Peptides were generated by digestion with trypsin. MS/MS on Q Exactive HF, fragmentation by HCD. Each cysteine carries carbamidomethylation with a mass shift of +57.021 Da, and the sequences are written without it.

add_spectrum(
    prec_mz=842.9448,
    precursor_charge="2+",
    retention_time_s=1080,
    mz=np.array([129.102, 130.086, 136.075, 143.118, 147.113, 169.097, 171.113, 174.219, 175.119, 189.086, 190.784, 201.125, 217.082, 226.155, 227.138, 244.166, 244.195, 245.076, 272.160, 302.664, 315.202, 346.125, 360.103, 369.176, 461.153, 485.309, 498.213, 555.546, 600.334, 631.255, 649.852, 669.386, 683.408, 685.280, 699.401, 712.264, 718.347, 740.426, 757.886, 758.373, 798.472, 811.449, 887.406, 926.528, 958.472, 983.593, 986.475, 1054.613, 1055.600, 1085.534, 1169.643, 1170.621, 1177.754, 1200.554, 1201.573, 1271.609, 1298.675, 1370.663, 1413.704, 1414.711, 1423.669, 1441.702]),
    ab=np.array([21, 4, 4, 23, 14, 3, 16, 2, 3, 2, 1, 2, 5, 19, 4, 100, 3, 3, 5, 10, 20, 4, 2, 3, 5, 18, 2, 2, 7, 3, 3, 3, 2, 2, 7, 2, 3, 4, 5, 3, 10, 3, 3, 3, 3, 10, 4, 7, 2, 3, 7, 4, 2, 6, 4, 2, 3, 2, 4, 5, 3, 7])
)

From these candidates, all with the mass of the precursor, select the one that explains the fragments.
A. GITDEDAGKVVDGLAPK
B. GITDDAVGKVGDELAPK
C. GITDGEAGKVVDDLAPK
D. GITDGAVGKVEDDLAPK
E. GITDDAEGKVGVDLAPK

(A)
The b and y ion matches total 23 for A, 11 for B, 11 for C, 12 for D and 16 for E.

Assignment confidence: 99%
Fragment assignments:
147.113  y1
244.166  y2
315.202  y3
485.309  y5
600.334  y6
699.401  y7
798.472  y8
983.593  y10
1054.613  y11
1169.643  y12
1298.675  y13
649.852  y13(2+)
1413.704  y14
757.886  y15(2+)
171.113  b2
272.160  b3
631.255  b6
887.406  b9
986.475  b10
1085.534  b11
1200.554  b12
1370.663  b14
1441.702  b15
129.102  y1-H2O
130.086  y1-NH3
226.155  y2-H2O
227.138  y2-NH3
369.176  b4-H2O
498.213  b5-H2O
143.118  a2
169.097  internal AP
189.086  internal TD-CO
217.082  internal TD
245.076  internal DE
346.125  internal TDE
360.103  internal DED
461.153  internal TDED
1414.711  y14+i